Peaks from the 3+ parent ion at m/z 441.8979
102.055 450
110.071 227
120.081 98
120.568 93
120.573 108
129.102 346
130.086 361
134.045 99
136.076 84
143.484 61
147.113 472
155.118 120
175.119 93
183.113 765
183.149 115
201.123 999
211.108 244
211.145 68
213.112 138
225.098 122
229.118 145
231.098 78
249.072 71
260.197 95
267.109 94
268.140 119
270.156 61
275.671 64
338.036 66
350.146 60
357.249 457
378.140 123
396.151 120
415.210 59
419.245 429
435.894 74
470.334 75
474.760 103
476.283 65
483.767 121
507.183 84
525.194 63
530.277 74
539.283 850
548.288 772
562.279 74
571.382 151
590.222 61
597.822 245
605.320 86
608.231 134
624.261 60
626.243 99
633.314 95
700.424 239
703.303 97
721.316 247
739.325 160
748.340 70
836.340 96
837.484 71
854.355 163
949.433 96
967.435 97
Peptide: (+42.01)-SVEEHETLPLK
Confidence: probable, 85%
Close rivals: something else (unlikely, 15%)
Modifications: acetylation on the N-terminus | Chemical formula: C58H94N14O21 | Error: +0.1 ppm | Explained intensity: 69% | Bond coverage: 10 of 10 | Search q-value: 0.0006 | Source protein: Zinc finger protein sdc-3 (sdc-3, P34706) | Residues: 1788-1798 | Organism: Caenorhabditis elegans | Measured neutral mass: 1322.672 Da
Fragment matches: 102.055 a1, 110.071 imm H, 129.102 y1-H2O, 130.086 y1-NH3, 147.113 y1, 183.149 LP-CO internal, 201.123 a2, 211.108 b2-H2O, 211.145 LP internal, 229.118 b2, 231.098 ET internal, 260.197 y2, 267.109 EH internal, 357.249 y3, 378.140 EEH-H2O internal, 396.151 EEH internal, 419.245 y7++, 435.894 prec-H2O+++, 470.334 y4, 474.760 y8-H2O++, 483.767 y8++, 525.194 EEHE internal, 539.283 y9-H2O++, 548.288 y9++, 571.382 y5, 597.822 y10++, 624.261 b5, 700.424 y6, 836.340 b7-H2O, 837.484 y7, 854.355 b7, 949.433 b8-H2O, 967.435 b8

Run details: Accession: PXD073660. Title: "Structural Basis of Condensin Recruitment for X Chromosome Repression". Biological source: Caenorhabditis elegans. Sample details: treatment: BS3 cross-linking; dose: 0.5 mM BS3; extract: in-gel trypsin digest of cross-linked bands. Digestion: trypsin. Spectra were acquired on Orbitrap Ascend.